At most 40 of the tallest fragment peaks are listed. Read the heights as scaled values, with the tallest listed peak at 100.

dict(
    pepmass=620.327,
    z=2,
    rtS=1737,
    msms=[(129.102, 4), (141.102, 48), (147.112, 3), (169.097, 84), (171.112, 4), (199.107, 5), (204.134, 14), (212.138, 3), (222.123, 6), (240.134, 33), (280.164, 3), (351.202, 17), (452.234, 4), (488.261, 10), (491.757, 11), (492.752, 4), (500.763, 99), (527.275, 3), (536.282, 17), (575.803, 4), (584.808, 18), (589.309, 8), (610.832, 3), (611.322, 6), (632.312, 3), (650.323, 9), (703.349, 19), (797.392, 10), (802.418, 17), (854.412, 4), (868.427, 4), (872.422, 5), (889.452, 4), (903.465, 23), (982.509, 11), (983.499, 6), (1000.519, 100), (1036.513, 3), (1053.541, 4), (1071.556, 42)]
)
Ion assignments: y1-H2O 129.10 | a2 141.10 | y1 147.11 | b2 169.10 | int(PT-CO) 171.11 | int(PT) 199.11 | y2 204.13 | a3 212.14 | b3-H2O 222.12 | b3 240.13 | y3 351.20 | y8++ 452.23 | y4 488.26 | y9-H2O++ 491.76 | y9++ 500.76 | y10-H2O++ 527.28 | y10++ 536.28 | y11-H2O++ 575.80 | y11++ 584.81 | y5 589.31 | precursor-H2O++ 611.32 | int(PTVNTH) 650.32 | y6 703.35 | y7 802.42 | b9-NH3 872.42 | b9 889.45 | y8 903.47 | y9-H2O 982.51 | y9-NH3 983.50 | y9 1000.52 | b10 1036.51 | y10-H2O 1053.54 | y10 1071.56
Candidate peptides:
1. APAPTVNTHFGK: 99%
Modified residues: none
Calculated monoisotopic mass: 1238.6408 Da
Share of listed intensity explained: 95%
Backbone bonds with an ion: 11 of 11
Taxon: Homo sapiens

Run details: The biological material was derived from Homo sapiens. MS/MS fragmentation: HCD.